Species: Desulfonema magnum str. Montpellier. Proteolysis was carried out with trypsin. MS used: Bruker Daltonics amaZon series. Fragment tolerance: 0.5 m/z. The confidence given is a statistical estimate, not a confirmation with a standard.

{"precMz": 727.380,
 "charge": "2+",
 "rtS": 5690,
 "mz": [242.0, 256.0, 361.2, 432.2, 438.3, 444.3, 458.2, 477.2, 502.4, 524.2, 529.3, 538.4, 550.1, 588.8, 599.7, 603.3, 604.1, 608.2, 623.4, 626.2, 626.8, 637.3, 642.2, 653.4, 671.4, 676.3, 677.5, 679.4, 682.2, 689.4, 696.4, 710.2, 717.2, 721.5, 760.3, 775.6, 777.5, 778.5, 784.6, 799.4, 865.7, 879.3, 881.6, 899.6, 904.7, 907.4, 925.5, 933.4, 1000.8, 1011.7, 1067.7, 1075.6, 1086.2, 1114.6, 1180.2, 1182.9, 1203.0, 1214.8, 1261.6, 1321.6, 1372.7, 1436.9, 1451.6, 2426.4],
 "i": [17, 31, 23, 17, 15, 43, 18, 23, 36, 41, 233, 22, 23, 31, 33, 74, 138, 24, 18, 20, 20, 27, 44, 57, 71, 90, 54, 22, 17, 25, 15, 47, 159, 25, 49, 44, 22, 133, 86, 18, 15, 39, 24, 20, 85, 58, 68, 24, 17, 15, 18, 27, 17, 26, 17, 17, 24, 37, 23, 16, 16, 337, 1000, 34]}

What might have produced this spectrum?
VASEYEVFPASVR
Conf.: high, 99%
Could also be: none

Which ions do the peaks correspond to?
* 361.2 = y3
* 529.3 = y5
* 676.3 = y6
* 775.6 = y7
* 904.7 = y8
* 642.2 = y11++
* 550.1 = b5
* 679.4 = b6
* 778.5 = b7
* 925.5 = b8
* 760.3 = b7-H2O
* 907.4 = b8-H2O
* 1075.6 = b10-H2O
* 1261.6 = b12-H2O

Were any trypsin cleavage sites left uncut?
No site was missed.

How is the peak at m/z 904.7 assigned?
m/z 904.7 represents y8, namely the last 8 residues (EVFPASVR), charge 1+.

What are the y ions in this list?
y3, y5, y6, y7, y8 and y11.

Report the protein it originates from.
Heterodisulfide reductase, subunit B (bamD, A0A975BSJ4), residues 97 to 109.